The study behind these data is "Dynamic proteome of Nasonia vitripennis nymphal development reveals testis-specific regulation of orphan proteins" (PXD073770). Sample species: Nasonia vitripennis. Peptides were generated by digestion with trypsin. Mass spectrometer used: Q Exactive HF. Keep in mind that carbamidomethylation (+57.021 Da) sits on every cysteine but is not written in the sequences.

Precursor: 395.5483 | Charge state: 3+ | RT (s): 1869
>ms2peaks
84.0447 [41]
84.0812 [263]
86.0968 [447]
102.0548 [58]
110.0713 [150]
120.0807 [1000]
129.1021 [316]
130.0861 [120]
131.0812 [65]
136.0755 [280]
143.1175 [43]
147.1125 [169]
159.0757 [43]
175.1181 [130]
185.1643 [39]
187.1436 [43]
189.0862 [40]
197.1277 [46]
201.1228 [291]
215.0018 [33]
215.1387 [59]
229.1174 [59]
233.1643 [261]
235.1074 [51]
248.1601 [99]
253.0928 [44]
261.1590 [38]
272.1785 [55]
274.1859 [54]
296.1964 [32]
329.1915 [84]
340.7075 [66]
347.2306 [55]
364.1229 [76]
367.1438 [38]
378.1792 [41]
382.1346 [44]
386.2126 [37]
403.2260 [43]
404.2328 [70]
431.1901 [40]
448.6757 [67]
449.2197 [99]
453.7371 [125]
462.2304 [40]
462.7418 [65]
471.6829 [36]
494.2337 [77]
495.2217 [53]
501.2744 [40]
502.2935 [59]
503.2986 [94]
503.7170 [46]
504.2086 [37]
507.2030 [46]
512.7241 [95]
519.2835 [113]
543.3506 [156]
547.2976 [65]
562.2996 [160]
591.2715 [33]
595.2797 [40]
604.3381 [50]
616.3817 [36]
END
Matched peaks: 147.1125 y1, 248.1601 y2, 347.2306 y3, 543.3506 y5, 272.1785 y5 2+, 340.7075 y6 2+, 462.7418 y8 2+, 519.2835 y9 2+, 261.1590 b2, 129.1021 y1-H2O, 130.0861 y1-NH3, 215.1387 y4-NH3 2+, 453.7371 y8-H2O 2+, 233.1643 a2, 197.1277 PV internal, 201.1228 VT internal, 253.0928 DH internal, 296.1964 PVV internal, 364.1229 EDH-H2O internal, 382.1346 EDH internal, 495.2217 LEDH internal, 84.0447 Imm-E-H2O, 84.0812 Imm-K-NH3, 86.0968 Imm-L/I, 102.0548 Imm-E, 110.0713 Imm-H, 120.0807 Imm-F
Best candidate: FLEDHPVVTK [99%]
Formula: C55H85N13O16; Mass error: -0.6 ppm; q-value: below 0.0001